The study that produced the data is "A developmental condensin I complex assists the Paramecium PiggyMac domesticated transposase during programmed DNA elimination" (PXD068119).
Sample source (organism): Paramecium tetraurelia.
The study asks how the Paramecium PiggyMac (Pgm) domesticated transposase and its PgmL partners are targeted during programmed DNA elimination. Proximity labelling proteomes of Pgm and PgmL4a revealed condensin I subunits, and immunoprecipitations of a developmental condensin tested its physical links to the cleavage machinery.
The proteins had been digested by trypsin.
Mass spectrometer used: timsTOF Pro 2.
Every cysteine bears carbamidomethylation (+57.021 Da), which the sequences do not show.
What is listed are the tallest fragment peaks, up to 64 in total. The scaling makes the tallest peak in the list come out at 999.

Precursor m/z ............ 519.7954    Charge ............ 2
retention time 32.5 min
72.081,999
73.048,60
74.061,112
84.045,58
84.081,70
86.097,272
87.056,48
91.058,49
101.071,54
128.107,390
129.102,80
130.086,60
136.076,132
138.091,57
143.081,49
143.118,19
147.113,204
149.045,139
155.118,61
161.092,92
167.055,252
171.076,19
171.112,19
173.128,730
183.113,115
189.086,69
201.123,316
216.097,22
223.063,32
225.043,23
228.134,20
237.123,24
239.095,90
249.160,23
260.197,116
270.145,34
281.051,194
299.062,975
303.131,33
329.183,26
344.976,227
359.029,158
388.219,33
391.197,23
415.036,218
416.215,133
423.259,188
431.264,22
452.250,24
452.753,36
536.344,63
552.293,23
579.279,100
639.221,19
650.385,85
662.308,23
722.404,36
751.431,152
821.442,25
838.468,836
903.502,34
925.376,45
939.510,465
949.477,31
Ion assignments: y1 = 147.113 | y2 = 260.197 | y3 = 423.259 | y4 = 536.344 | y5 = 650.385 | y6 = 751.431 | y7 = 838.468 | y8 = 939.510 | b2 = 201.123 | y1-H2O = 129.102 | y1-NH3 = 130.086 | y7-NH3 = 821.442 | b2-H2O = 183.113 | b3-H2O = 270.145 | a2 = 173.128 | int(TS-CO) = 161.092 | int(TS-H2O) = 171.076 | int(TS) = 189.086 | int(TN) = 216.097 | int(NL) = 228.134 | int(STN) = 303.131 | int(TNL) = 329.183 | int(NLY) = 391.197 | int(STNL) = 416.215 | imm. V = 72.081 | imm. T = 74.061 | imm. K-NH3 = 84.081 | imm. L/I = 86.097 | imm. N = 87.056 | imm. Y = 136.076
Assignment: VTSTNLYLK
Assignment confidence: secure, 99%
Monoisotopic mass: 1037.5757 Da